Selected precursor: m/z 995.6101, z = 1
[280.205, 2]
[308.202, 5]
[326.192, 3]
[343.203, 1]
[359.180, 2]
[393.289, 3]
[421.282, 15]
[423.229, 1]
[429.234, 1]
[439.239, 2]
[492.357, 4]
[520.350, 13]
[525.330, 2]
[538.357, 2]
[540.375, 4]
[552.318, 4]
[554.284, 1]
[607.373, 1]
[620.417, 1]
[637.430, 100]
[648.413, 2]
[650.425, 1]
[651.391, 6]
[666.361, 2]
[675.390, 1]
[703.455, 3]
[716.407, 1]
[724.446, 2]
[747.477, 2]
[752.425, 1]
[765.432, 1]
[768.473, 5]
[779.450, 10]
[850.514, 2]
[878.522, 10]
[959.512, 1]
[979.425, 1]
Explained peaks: y6 637.430; internal PPLL 421.282; internal PPLLV 520.350; b8 878.522; b7 779.450; y7 768.473; internal PPL 308.202; y5 540.375; b3 359.180; b6 666.361; internal LMPP 439.239; a8 850.514
Peptide: NLMPPLLVV
Certainty: firm
Mods: none | Chemical formula: C47H82N10O11S | Calculated monoisotopic mass: 994.5885 Da | Share of listed intensity explained: 78% | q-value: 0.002 | Protein's organism: Homo sapiens | Precursor neutral mass: 994.603 Da

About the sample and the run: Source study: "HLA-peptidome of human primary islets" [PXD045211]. The biological material was derived from Homo sapiens. Recorded for this sample: material: pancreatic islets; clinical group: non-diabetic donor; treatment: none (untreated); extract: HLA class I-bound peptides (W6/32 immunoprecipitation). Enzyme: none (no digestion step). Acquisition was done on timsTOF SCP.